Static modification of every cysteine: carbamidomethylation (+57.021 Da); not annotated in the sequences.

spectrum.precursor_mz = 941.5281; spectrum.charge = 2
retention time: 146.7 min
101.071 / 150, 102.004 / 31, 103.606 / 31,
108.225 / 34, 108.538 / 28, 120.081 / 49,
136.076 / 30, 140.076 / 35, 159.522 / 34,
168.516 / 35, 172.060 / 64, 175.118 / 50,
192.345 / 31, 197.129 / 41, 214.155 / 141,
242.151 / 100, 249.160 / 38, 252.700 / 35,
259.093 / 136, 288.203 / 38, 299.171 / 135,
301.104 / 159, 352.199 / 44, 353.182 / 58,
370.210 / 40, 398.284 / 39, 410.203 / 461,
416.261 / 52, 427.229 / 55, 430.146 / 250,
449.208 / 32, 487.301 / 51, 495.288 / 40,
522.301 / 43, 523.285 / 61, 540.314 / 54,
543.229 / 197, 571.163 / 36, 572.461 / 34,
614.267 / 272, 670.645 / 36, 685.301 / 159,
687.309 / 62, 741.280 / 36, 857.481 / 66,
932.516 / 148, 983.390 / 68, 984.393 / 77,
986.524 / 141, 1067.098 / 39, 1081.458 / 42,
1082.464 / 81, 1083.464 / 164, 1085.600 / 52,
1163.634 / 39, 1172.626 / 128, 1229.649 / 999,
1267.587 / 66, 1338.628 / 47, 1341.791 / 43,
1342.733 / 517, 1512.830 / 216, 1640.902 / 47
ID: QIQGLIGSVEEQLAQLR (secure)
PTMs: none | Chemical formula: C81H140N24O27 | Calculated mass: 1881.0320 Da | Precursor neutral mass: 1881.042 Da | Order not fixed by the main ion series: Q1-I2, E11-L13
Explained peaks: 101.071 [a1] | 175.118 [y1] | 214.155 [a2] | 242.151 [b2] | 259.093 [int. EE] | 288.203 [y2] | 299.171 [int. IQG] | 352.199 [b3-H2O] | 353.182 [b3-NH3] | 370.210 [b3] | 410.203 [b4-NH3] | 416.261 [y3] | 427.229 [b4] | 487.301 [y4] | 522.301 [b5-H2O] | 523.285 [b5-NH3] | 540.314 [b5] | 857.481 [y7] | 932.516 [parent-H2O(2+)] | 986.524 [y8] | 1085.600 [y9] | 1172.626 [y10] | 1229.649 [y11] | 1342.733 [y12] | 1512.830 [y14] | 1640.902 [y15]

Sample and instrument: The analysed material came from Homo sapiens. Experimental condition: material: stimulated saliva; extract: LysC and trypsin digest; method: nano-LC C18 reversed phase, Q Exactive HF, top12 DDA HCD. Fragmentation method: HCD.